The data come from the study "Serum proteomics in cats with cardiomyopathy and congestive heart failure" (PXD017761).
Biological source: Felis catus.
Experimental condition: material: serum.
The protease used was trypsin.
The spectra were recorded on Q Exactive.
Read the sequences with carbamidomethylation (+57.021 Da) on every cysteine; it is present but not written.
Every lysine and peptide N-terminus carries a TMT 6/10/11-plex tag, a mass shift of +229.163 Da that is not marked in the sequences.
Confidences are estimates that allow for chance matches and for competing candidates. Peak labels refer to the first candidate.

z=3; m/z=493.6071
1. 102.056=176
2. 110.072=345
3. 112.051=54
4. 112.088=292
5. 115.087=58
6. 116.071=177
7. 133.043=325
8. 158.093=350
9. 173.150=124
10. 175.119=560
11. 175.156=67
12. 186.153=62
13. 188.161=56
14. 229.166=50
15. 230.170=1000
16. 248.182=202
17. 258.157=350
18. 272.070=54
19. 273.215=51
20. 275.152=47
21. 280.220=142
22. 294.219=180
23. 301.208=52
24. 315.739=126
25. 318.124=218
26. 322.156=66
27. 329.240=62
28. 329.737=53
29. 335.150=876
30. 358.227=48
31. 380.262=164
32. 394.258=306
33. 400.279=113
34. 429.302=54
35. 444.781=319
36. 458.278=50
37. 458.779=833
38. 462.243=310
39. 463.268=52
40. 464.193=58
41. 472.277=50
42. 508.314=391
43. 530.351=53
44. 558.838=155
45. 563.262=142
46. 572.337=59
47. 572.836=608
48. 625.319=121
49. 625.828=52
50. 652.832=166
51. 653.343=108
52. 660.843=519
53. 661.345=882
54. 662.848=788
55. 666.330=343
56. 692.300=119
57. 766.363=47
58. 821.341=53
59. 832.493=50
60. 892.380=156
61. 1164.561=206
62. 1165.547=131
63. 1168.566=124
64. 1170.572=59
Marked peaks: 175.12 [y1+] | 335.15 [y2+] | 464.19 [y3+] | 563.26 [y4+] | 692.30 [y5+] | 821.34 [y6+] | 892.38 [y7+] | 294.22 [b1++] | 329.74 [b2++] | 394.26 [b3++] | 458.78 [b4++] | 508.31 [b5++] | 572.84 [b6++] | 158.09 [y1-NH3+] | 318.12 [y2-NH3+] | 102.06 [imm(E)] | 112.09 [imm(R-NH3)] | 133.04 [imm(C(cam))] | 230.17 [tag ion]
Proposed sequence: KAEEVECR
Estimated probability: 99%
Mods: only the fixed ones | Elemental formula: C56[13C]8H109N15[15N]2O20S | Monoisotopic mass: 1477.7965 Da | Precursor mass error: +2.0 ppm | Protein: Sushi domain-containing protein (F13B, A0ABI7W620) | Organism: Felis catus | Residues the ladder does not order: none